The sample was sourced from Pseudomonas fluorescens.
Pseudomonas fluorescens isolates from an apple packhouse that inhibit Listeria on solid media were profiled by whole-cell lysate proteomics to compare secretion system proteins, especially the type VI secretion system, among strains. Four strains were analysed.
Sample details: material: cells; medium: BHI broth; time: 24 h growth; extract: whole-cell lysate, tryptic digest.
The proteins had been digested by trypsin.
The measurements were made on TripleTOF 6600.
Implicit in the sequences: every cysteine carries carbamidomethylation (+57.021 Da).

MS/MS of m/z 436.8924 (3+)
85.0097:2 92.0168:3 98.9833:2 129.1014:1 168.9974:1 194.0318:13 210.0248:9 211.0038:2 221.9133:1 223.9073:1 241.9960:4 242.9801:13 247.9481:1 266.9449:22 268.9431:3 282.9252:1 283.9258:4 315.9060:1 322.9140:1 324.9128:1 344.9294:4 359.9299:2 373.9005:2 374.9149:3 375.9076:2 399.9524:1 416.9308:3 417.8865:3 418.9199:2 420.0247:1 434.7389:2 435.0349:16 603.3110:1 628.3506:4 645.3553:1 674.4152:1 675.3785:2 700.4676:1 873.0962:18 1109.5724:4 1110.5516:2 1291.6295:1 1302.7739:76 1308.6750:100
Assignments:
mz,ion
129.1014,y1-H2O
675.3785,y6
Best candidate: KSMEGTDSGRLK [60%]